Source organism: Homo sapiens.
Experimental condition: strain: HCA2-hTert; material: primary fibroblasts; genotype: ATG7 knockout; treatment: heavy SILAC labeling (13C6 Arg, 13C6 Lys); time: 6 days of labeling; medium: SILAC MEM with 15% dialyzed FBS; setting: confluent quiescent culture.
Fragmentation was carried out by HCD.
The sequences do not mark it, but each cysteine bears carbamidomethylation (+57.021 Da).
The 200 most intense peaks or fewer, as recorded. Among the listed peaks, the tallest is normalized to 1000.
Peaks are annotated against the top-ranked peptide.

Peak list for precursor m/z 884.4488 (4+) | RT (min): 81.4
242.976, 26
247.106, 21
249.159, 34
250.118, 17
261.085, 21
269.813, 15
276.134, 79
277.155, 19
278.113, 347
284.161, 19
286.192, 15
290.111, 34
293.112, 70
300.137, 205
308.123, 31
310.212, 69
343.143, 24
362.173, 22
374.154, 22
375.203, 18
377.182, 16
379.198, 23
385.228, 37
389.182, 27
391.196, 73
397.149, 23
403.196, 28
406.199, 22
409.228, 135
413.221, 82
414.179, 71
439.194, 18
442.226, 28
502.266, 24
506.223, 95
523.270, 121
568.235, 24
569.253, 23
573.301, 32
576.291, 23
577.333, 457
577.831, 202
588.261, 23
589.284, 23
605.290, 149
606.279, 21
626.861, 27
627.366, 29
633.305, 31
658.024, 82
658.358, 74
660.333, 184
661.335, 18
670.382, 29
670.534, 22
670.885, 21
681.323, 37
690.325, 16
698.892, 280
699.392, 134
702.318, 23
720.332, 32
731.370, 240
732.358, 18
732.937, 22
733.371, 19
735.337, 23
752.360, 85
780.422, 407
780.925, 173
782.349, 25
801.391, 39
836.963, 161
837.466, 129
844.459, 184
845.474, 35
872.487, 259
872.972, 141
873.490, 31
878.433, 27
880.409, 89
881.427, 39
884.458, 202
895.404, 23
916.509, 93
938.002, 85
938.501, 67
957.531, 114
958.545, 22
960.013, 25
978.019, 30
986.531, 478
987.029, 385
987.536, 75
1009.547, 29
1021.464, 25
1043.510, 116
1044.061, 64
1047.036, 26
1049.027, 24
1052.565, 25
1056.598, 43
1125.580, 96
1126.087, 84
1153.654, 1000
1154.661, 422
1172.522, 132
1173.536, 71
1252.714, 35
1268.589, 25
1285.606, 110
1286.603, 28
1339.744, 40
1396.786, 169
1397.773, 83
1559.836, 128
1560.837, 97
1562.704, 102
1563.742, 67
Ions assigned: 1153.654 [y10], 986.531 [y18^2+], 577.333 [y10^2+], 1154.661 [y10 isotope], 780.422 [y14^2+], 987.029 [y18^2+ isotope], 278.113 [b2], 698.892 [y13^2+], 872.487 [y16^2+], 731.370 [y6], 300.137 [internal PMA], 577.831 [y10^2+ isotope], 844.459 [y7], 660.333 [y5], 780.925 [y14^2+ isotope], 1396.786 [y13], 836.963 [y15^2+], 605.290 [b5], 409.228 [y3], 699.392 [y13^2+ isotope], 1172.522 [b9], 837.466 [y15^2+ isotope], 1559.836 [y14], 523.270 [y4], 957.531 [y8], 1285.606 [b10], 1562.704 [b12], 1560.837 [y14 isotope], 506.223 [b4], 880.409 [b7], 938.002 [y17^2+], 752.360 [b6], 658.024 [y18^3+], 413.221 [internal PMAL], 276.134 [internal FQ], 987.536 [y18^2+ 2nd isotope], 658.358 [y18^3+ isotope], 391.196 [b3], 414.179 [internal NPMA], 293.112 [internal YE], 310.212 [internal PVL], 938.501 [y17^2+ isotope], 1056.598 [y9], 1339.744 [y12], 385.228 [y10^3+], 1252.714 [y11], 249.159 [internal LY-CO], 290.111 [internal YGS-H2O], 308.123 [internal YGS], 633.305 [internal PMALYG], 978.019 [y18-NH3^2+], 627.366 [y11^2+ isotope], 670.382 [y12^2+], 442.226 [internal NLDV], 1286.603 [b10 isotope], 626.861 [y11^2+], 1268.589 [b10-NH3], 568.235 [internal FQYE], 343.143 [internal NPM], 735.337 [b6-NH3], 588.261 [b5-NH3], 261.085 [b2-NH3], 670.885 [y12^2+ isotope], 284.161 [internal SVP], 277.155 [internal LY], 661.335 [y5 isotope], 439.194 [internal FQY], 375.203 [internal VFQ], 250.118 [a2]
Candidate: YNLDVFQYELYNPMALYGSVPVLLAHNPHR selected as M+1
How sure: leaning
Runners-up: YNLDVFQYELYN[Deamidated]PMALYGSVPVLLAHNPHR [doubtful]
The 1 Da shift has two readings: isotope or deamidation.
Observed mass: 3533.766 Da (M+1 peak)